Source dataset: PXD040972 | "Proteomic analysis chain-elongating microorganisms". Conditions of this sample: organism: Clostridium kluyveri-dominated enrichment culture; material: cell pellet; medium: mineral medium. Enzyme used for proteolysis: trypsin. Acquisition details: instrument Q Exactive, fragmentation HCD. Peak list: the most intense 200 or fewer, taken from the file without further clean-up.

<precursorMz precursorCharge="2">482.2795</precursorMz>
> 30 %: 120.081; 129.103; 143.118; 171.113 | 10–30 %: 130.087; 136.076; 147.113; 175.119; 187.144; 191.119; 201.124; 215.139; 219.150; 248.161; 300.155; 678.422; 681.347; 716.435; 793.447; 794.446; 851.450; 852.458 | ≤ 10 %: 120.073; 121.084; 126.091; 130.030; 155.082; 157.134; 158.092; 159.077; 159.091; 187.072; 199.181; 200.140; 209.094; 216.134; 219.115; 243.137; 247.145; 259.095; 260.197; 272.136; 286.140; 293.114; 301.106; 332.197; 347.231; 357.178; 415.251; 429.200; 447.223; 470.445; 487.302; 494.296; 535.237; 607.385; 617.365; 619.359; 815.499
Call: GLDAIFVTK
Certainty: 99%
Alternative assignments: -
Mods: none; Formula: C45H74N10O13; Share of listed intensity explained: 62%; Backbone bonds with an ion: 7 of 8; Precursor neutral mass: 962.544 Da; Order not shown by the fragments: G1-L2
Marked peaks:
Imm-F 120.081
Imm-F M+1 121.084
y1-H2O 129.103
y1-NH3 130.087
a2 143.118
y1 147.113
int DA-CO 159.077
b2 171.113
int DA 187.072
int VT 201.124
int FV-CO 219.150
int FV 247.145
y2 248.161
b3 286.140
int LDA 300.155
int AIF 332.197
y3 347.231
b4 357.178
int DAIF 447.223
y4 494.296
y5 607.385
y6 678.422
y7 793.447
y7 M+1 794.446